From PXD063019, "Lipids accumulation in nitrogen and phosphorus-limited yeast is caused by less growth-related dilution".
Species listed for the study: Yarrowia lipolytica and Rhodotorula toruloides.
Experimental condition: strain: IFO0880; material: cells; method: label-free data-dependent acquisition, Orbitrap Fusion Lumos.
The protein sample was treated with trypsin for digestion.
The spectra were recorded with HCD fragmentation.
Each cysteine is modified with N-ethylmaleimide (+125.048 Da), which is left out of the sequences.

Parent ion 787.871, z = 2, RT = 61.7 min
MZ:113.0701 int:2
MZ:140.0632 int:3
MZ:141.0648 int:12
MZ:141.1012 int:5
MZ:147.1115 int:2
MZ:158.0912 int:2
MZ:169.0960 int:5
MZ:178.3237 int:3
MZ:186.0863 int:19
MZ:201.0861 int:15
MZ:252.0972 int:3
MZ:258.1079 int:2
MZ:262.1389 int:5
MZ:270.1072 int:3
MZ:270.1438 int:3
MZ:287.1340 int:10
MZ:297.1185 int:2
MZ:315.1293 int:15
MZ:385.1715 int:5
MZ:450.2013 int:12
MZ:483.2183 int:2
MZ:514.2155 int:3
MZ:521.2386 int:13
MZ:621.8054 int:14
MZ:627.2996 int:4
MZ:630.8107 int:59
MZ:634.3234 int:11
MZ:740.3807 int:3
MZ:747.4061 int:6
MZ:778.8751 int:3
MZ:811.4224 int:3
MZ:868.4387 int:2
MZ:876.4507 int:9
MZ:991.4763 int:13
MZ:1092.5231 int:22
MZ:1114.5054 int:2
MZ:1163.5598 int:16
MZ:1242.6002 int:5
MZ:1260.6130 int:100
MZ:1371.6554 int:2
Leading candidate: GGAEPATDELLAGMDK
Conf.: firm
PTMs: none; Molecular formula: C65H107N17O26S; Calculated mass: 1573.7294 Da; Share of listed intensity explained: 91%; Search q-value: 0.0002; Measured neutral mass: 1573.727 Da
Fragment assignments: y(12) = 1260.6130, y(12)²⁺ = 630.8107, y(10) = 1092.5231, b(3) = 186.0863, y(11) = 1163.5598, internal-AE = 201.0861, b(4) = 315.1293, y(12)-H2O²⁺ = 621.8054, y(9) = 991.4763, y(5) = 521.2386, y(4) = 450.2013, y(6) = 634.3234, a(4) = 287.1340, y(8) = 876.4507, y(7) = 747.4061, internal-PA = 169.0960, y(2) = 262.1389, y(12)-H2O = 1242.6002, internal-PA-CO = 141.1012, internal-PATD = 385.1715, internal-PATDEL = 627.2996, internal-PAT = 270.1438, internal-PATDE = 514.2155, a(3) = 158.0912, y(1) = 147.1115, b(6) = 483.2183, y(13)-H2O = 1371.6554, internal-GAE = 258.1079, b(4)-H2O = 297.1185